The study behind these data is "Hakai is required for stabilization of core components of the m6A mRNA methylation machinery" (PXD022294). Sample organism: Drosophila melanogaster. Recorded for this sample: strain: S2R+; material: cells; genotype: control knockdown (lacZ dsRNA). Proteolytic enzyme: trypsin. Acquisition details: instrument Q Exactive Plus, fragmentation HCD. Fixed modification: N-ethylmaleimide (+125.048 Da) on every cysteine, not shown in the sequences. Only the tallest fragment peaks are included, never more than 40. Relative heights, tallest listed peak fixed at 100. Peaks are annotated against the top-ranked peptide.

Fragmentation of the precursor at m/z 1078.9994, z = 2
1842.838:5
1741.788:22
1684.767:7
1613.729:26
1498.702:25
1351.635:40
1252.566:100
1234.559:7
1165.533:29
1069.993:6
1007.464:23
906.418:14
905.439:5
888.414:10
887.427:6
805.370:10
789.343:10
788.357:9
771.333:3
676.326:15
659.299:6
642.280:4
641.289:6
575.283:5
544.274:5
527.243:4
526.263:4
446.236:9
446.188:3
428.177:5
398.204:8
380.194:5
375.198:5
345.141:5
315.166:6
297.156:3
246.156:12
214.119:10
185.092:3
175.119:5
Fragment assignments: 175.119 [y1]; 246.156 [y2]; 375.198 [y3]; 446.236 [y4]; 575.283 [y5]; 676.326 [y6]; 805.370 [y7]; 906.418 [y8]; 1007.464 [y9]; 1165.533 [y11]; 1252.566 [y12]; 1351.635 [y13]; 1498.702 [y14]; 1613.729 [y15]; 1684.767 [y16]; 1741.788 [y17]; 1842.838 [y18]; 214.119 [b2]; 315.166 [b3]; 544.274 [b6]; 659.299 [b7]; 905.439 [b9]; 297.156 [b3-H2O]; 398.204 [b4-H2O]; 526.263 [b6-H2O]; 527.243 [b6-NH3]; 641.289 [b7-H2O]; 788.357 [b8-H2O]; 789.343 [b8-NH3]; 887.427 [b9-H2O]; 888.414 [b9-NH3]; 1234.559 [b13-NH3]; 1069.993 [p-H2O++]; 345.141 [int(TGAD)]
ID: VNTTGADFVSSATTETEAEAR (99%)
Modified residues: none
Error: -1.2 ppm
Cleavages seen: 18 of 20
Protein match: Ubiquitin carboxyl-terminal hydrolase 47 (Usp47, Q24574)
Residues: 366-386
Species: Drosophila melanogaster
Neutral mass: 2155.984 Da
Order not fixed by the main ion series: V1-N2, S11-A12